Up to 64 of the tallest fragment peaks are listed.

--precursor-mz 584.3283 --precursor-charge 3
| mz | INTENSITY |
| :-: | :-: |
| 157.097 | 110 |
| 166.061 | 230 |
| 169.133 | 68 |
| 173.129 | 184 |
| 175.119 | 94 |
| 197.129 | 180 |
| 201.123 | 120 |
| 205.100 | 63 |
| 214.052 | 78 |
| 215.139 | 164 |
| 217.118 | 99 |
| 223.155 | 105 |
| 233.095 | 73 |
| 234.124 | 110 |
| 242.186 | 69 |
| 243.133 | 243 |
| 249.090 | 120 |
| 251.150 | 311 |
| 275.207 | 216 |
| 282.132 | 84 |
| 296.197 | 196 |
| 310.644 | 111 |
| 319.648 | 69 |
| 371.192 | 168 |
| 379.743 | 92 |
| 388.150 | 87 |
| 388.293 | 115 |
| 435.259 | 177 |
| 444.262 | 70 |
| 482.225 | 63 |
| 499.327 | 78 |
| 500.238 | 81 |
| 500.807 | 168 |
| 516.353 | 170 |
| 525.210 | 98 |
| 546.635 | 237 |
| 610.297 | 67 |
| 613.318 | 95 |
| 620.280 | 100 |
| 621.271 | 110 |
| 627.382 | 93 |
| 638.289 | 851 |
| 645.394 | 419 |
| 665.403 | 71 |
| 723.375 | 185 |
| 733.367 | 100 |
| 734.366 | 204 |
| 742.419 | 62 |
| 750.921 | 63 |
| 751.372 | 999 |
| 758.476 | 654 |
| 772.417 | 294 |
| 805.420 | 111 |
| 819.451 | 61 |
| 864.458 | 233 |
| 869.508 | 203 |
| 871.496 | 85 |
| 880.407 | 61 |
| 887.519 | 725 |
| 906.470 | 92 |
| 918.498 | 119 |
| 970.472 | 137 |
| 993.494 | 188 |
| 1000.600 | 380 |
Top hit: IHDNTGLLELEQIKK
Conf.: confident, 99%
Runners-up: none found
Theoretical neutral mass: 1749.9625 Da; Precursor mass error: +0.3 ppm; Intensity explained: 70%; Bond coverage: 10 of 14; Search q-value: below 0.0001; Protein: Bacteriocin (aq_1760, O67639); Species: Aquifex aeolicus; Observed mass: 1749.963 Da; Residues whose order the peaks leave open: D3-G6
Fragment ions: 751.372 is b7, 638.289 is b6, 887.519 is y7, 758.476 is y6, 645.394 is y5, 1000.600 is y8, 251.150 is b2, 243.133 is internal LE, 546.635 is y14+++, 864.458 is b8, 275.207 is y2, 869.508 is y7-H2O, 993.494 is b9, 723.375 is a7, 435.259 is y7-H2O++, 516.353 is y4, 371.192 is internal LEQ, 500.807 is y8++, 215.139 is internal LE-CO, 388.293 is y3, 310.644 is b6-H2O++, 223.155 is a2, 733.367 is b7-H2O, 620.280 is b6-H2O, 627.382 is y5-H2O, 379.743 is y6++, 282.132 is b5-H2O++, 500.238 is internal ELEQ, 499.327 is y4-NH3, 444.262 is y7++, 242.186 is internal IK, 319.648 is b6++, 610.297 is a6, 750.921 is y13++, 819.451 is y14++

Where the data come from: This sample is of Aquifex aeolicus origin. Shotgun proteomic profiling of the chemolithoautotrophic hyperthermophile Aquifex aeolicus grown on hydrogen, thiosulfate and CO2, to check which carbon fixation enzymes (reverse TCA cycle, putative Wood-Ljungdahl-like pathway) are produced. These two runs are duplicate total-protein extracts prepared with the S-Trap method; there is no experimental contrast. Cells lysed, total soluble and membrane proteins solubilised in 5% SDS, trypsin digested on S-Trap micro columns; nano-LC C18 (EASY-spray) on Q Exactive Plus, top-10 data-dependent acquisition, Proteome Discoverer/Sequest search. Conditions of this sample: strain: VF5; material: cells; medium: SME mineral medium with thiosulfate under H2/CO2; time: late exponential phase; extract: total protein extract (5% SDS), S-Trap digestion. Digestion enzyme: trypsin. Fragmentation mode: HCD.